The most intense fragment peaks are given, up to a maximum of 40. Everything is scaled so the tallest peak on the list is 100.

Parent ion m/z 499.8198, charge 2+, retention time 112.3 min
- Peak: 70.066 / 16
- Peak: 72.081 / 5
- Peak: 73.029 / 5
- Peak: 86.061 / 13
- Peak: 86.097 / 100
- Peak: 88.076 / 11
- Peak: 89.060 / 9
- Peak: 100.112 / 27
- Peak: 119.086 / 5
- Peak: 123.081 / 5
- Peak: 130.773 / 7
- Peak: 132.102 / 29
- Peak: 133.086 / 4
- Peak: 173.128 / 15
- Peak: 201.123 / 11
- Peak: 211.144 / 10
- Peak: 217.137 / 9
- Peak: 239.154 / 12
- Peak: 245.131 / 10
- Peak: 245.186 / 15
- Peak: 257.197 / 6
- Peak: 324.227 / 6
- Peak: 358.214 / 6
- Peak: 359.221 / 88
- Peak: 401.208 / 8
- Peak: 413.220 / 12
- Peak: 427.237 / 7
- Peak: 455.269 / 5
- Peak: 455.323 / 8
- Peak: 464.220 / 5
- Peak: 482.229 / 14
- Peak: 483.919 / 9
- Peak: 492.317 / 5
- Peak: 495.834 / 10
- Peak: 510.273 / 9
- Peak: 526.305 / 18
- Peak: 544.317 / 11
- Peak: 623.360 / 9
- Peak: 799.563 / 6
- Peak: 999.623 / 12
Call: MLLSVPLLL
Reliability: 99%
Mods: none | Elemental formula: C48H87N9O11S | Precursor mass error: +0.5 ppm | Explained intensity: 50% | Protein: Calreticulin (CALR, P27797) | Neutral mass: 997.625 Da
Fragment annotation: imm. P = 70.066, imm. V = 72.081, imm. L/I = 86.097, y1 = 132.102, internal-LS-CO = 173.128, internal-LS = 201.123, internal-PL = 211.144, a2 = 217.137, b2 = 245.131, y2 = 245.186, internal-PLL = 324.227, b3 = 358.214, b4-H2O = 427.237, y4 = 455.323, b5-H2O = 526.305, b5 = 544.317, b6-H2O = 623.360

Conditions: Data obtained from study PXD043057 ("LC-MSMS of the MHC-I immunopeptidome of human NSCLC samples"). Sampled organism(s): Homo sapiens. Conditions of this sample: material: lung tumor tissue; clinical group: non-small cell lung carcinoma; extract: MHC class I immunoprecipitation (W6/32), eluted peptides. Protease: none. Measured on orbitrap.